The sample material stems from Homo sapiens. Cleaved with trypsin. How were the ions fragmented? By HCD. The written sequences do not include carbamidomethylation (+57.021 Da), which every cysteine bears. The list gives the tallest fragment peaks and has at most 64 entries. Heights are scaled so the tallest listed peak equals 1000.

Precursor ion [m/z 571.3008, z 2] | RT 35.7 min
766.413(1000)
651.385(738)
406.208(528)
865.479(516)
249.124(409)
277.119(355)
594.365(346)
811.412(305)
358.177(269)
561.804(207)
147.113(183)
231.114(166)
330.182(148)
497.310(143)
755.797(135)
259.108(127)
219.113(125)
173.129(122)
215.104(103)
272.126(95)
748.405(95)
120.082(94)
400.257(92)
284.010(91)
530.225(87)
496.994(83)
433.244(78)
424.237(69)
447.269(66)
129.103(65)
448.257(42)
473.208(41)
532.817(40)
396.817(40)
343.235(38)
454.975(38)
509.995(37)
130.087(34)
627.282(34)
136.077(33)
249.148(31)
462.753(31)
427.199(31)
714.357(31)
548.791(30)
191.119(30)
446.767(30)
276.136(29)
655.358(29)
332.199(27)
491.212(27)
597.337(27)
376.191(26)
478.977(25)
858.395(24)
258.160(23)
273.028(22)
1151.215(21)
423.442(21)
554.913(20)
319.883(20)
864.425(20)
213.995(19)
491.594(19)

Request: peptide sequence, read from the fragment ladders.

The neutral mass calculated from the precursor m/z 571.3008 and charge 2+ is 1140.587 Da.

With water plus a proton (19.018) as the starting point, the y ladder from the C-terminus reads:
y1 147.113: +128.095 = K
y3 343.235: +196.122 = a gap that could be P + V
y4 400.257: +57.022 = G
y5 497.310: +97.053 = P
y6 594.365: +97.055 = P
y7 651.385: +57.020 = G
y8 766.413: +115.028 = D
y9 865.479: +99.066 = V
MH+ minus the last y ion: 276.12 = a gap that could be E + F

b series, reading in from the N-terminus, initial value a proton (1.007):
b2 277.119: +276.112 = a gap that could be E + F
b3 376.191: +99.072 = V
b4 491.212: +115.021 = D

What the steps support is [gap 276.112]VDGPPG[gap 196.122]K; they leave the rest open.

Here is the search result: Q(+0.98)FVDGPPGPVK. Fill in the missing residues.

- Q(+0.98)F: calculated 276.111, observed 276.112
- PV: calculated 196.121, observed 196.122
Calculated mass 1140.582 Da; observed 1140.587 Da.

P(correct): 0.99
Explained peaks:
120.082  imm. F
129.103  y(1)-H2O
130.087  y(1)-NH3
147.113  y(1)
215.104  VD internal
249.124  a(2)
259.108  b(2)-H2O
272.126  VDG internal
277.119  b(2)
343.235  y(3)
358.177  b(3)-H2O
376.191  b(3)
400.257  y(4)
424.237  y(9)-H2O^2
433.244  y(9)^2
448.257  PPGPV internal
473.208  b(4)-H2O
491.212  b(4)
497.310  y(5)
530.225  b(5)-H2O
594.365  y(6)
627.282  b(6)-H2O
651.385  y(7)
748.405  y(8)-H2O
766.413  y(8)
865.479  y(9)